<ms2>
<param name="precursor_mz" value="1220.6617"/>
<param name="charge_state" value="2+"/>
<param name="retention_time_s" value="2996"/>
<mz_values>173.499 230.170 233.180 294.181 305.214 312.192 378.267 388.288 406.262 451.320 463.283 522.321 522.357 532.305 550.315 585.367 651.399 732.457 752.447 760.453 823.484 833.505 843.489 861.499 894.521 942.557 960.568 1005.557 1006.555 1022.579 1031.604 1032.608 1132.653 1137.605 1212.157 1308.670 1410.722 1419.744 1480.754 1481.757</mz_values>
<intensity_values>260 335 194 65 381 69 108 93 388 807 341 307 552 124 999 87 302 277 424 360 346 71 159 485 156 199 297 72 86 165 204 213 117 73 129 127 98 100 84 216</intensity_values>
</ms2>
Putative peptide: [TMTpro]-TGSPLTVATGNDQAATEAK[TMTpro] - near certain, 99%
Molecular formula: C91[13C]14H176N24[15N]4O37
Monoisotopic mass: 2439.3102 Da
Observed mass: 2439.309 Da
Assigned peaks:
- 550.315: b3
- 451.320: y1
- 522.357: y2
- 861.499: b6
- 752.447: y4
- 406.262: b1
- 305.214: tag ion
- 760.453: b5
- 823.484: y5
- 463.283: b2
- 522.321: a3
- 651.399: y3
- 960.568: b7
- 732.457: a5
- 1032.608: b8 13C
- 1031.604: b8
- 942.557: b7-H2O
- 1022.579: y7
- 843.489: b6-H2O
- 894.521: y6
- 1212.157: parent-NH3^2
- 1308.670: y10
- 532.305: b3-H2O
- 1132.653: b9
- 378.267: a1
- 1006.555: y7-NH3 13C
- 1480.754: y12
- 1137.605: y8
- 1005.557: y7-NH3
- 833.505: a6
- 312.192: internal PLT
- 294.181: internal PLT-H2O

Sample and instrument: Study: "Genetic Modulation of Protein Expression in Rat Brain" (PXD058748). This one is from Rattus norvegicus. Sample details: material: whole brain. Cleaved with trypsin. Mass spectrometer: Orbitrap Fusion. Fragmentation method: HCD.